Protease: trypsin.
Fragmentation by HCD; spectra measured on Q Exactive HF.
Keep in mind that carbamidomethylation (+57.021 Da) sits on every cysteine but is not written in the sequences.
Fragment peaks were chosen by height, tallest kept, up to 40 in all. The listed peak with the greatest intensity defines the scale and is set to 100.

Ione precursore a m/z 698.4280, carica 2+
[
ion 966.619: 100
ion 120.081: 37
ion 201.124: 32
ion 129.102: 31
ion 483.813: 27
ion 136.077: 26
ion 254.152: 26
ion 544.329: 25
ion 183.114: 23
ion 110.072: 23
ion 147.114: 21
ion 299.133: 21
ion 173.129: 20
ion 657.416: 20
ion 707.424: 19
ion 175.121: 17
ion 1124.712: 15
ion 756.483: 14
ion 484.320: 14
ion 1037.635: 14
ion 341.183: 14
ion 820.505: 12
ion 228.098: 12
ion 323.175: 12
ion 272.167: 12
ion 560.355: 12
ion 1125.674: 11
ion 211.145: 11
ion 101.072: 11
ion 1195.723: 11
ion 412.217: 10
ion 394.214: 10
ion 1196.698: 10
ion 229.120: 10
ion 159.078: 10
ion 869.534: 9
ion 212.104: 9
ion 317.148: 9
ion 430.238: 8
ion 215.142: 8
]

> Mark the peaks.
147.114  y1 +K
544.329  y4 +HFL
657.416  y5 +I
756.483  y6 +V
966.619  y8 +PL
483.813  y8^2+
1195.723  y11 +ASA
201.124  b2 +LS
272.167  b3 +A
430.238  b5 +SA
129.102  y1-H2O
183.114  b2-H2O
254.152  b3-H2O
341.183  b4-H2O
412.217  b5-H2O
173.129  a2
159.078  internal-SA
211.145  internal-PL
317.148  internal-SASA
560.355  internal-PLVIH
707.424  internal-PLVIHF
110.072  imm. H
120.081  imm. F

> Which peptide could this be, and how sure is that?
#1 LSASAPLVIHFLK [99%]

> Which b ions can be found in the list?
b2, b3 and b5.

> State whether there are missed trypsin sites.
Zero.

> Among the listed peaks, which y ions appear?
y1, y4, y5, y6, y8 and y11.

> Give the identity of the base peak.
The peak at m/z 966.619 is the ion y8, which here means the last 8 residues (PLVIHFLK), charge 1+.